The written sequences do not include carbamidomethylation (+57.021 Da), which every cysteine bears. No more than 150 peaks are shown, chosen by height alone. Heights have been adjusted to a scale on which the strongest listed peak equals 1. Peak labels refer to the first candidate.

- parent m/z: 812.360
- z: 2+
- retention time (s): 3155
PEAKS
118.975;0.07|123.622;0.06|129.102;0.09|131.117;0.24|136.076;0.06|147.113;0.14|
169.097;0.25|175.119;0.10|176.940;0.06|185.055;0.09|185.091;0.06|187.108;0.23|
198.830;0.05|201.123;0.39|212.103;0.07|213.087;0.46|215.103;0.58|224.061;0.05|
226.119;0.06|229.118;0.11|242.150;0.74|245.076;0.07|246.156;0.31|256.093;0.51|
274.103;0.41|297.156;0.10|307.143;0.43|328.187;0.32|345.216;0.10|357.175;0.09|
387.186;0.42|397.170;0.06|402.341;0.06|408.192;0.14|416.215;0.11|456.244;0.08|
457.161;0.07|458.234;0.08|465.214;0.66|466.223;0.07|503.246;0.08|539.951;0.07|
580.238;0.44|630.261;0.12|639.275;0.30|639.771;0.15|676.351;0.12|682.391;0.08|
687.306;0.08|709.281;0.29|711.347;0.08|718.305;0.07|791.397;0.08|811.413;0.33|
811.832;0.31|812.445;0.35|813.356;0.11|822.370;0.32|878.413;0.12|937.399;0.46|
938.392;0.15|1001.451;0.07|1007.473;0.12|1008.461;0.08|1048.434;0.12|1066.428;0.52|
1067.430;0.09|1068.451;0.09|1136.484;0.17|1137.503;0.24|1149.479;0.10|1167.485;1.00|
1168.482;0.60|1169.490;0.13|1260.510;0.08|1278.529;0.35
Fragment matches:
* 147.113 = y1
* 307.143 = y2
* 408.192 = y3
* 465.214 = y4
* 580.238 = y5
* 709.281 = y6
* 822.370 = y7
* 937.399 = y8
* 1066.428 = y9
* 1167.485 = y10
* 215.103 = b2
* 328.187 = b3
* 456.244 = b4
* 129.102 = y1-H2O
* 1048.434 = y9-H2O
* 1149.479 = y10-H2O
* 1278.529 = y11-NH3
* 639.275 = y11-H2O^2
* 187.108 = a2
* 201.123 = internal-DI-CO
* 229.118 = internal-DI
* 242.150 = internal-IQ
* 245.076 = internal-ED
* 256.093 = internal-DGT-H2O
* 274.103 = internal-DGT
* 357.175 = internal-DIQ
* 639.771 = y11-H2O^2 M+1
* 1067.430 = y9 M+1
* 1168.482 = y10 M+1
* 1169.490 = y10 M+2
Suggested sequence: VDIQTEDLEDGTCK selected as M+1, very likely
Modifications: only the fixed ones
Molecular formula: C65H107N17O29S
Bond coverage: 12 of 13
Protein match: Filamin-B (FLNB, O75369)

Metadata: In terms of species, the sample is from Homo sapiens. Sample conditions: material: erythroid cells differentiated from umbilical cord blood; fraction: SCX fraction 1; method: label-free, Q Exactive. The proteins were cleaved with trypsin. Peptide fragmentation: HCD.